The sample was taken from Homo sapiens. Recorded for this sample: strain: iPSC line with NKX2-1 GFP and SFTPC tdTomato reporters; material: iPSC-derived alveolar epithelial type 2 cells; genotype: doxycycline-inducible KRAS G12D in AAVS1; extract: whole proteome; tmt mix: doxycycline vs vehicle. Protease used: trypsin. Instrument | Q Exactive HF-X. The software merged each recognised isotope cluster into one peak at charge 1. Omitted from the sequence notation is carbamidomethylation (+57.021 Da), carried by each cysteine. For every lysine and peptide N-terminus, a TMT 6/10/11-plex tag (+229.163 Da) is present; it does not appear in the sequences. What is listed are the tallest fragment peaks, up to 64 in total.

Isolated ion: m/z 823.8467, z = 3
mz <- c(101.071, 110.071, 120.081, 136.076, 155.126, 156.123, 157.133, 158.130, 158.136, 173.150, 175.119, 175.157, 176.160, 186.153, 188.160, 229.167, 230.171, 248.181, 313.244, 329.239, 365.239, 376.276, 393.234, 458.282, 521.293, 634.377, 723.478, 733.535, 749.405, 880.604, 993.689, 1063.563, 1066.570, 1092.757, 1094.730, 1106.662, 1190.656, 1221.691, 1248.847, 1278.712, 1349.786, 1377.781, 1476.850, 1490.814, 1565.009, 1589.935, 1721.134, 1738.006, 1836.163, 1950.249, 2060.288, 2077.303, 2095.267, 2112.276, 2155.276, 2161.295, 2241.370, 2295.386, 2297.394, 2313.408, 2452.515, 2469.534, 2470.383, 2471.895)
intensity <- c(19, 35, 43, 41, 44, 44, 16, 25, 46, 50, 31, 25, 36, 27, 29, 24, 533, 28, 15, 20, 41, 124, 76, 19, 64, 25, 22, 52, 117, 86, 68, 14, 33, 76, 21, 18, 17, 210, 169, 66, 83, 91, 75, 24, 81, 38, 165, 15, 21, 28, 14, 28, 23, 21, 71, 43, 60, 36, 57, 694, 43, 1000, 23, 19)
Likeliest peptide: YQLDKDGVVLFKK
Match confidence: 0.99
Molecular formula: C105[13C]16H197N21[15N]4O28 | Precursor error: +0.2 ppm | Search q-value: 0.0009 | Protein: Protein disulfide-isomerase (P4HB, P07237) | Residues whose order the peaks leave open: none
Peaks accounted for: 101.071 [imm. Q], 120.081 [imm. F], 136.076 [imm. Y], 230.171 [cleaved tag], 365.239 [a1], 376.276 [y1], 393.234 [b1], 521.293 [b2], 634.377 [b3], 733.535 [y2], 749.405 [b4], 880.604 [y3], 993.689 [y4], 1092.757 [y5], 1106.662 [b5], 1221.691 [b6], 1248.847 [y7], 1278.712 [b7], 1349.786 [a8], 1377.781 [b8], 1476.850 [b9], 1589.935 [b10], 1721.134 [y9], 1836.163 [y10], 2060.288 [y12-NH3], 2077.303 [y12], 2469.534 [p]